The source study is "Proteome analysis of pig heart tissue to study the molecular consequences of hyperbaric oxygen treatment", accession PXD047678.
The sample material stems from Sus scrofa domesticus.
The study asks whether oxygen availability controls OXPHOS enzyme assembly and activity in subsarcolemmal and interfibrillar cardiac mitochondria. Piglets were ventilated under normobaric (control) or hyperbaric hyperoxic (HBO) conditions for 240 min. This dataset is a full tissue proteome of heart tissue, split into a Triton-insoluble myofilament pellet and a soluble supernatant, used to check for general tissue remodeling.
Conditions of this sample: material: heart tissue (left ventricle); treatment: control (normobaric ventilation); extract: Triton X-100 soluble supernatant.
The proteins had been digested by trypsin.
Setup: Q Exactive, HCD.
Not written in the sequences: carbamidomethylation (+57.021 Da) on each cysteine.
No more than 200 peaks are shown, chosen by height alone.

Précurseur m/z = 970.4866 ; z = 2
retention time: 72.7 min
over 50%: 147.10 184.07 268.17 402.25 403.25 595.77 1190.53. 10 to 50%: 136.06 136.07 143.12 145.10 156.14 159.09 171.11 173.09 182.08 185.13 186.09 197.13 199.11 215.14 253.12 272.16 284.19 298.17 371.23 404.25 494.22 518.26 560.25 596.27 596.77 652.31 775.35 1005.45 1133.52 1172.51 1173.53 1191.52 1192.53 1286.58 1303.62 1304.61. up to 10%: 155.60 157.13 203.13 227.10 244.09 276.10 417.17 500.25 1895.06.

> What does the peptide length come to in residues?
The peptide has 18 residues.

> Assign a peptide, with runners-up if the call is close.
  TGLVM(+15.99)QETEQGLVALTAY | firm, 99%

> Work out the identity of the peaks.
y(1) = 182.08; y(2) = 253.12; b(3) = 272.16; b(4) = 371.23; b(5) = 518.26; b(7) = 775.35; b(9) = 1005.45; b(10) = 1133.52; b(11) = 1190.53; b(12) = 1303.62; b(5)-H2O = 500.25; b(11)-H2O = 1172.51; b(12)-NH3 = 1286.58; imm(Y) = 136.07; b(11) isotope = 1191.52; b(11) 2nd isotope = 1192.53

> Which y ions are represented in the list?
y1 and y2.

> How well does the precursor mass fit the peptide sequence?
Using the theoretical m/z of 970.4877, one obtains an error of -1.1 ppm.

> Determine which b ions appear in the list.
b3, b4, b5, b7, b9, b10, b11 and b12.

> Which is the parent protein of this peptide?
Xin actin binding repeat containing 1 (XIRP1, A0A8D1GT57), residues 919 to 936 (not unique: other genes encoding it, 1).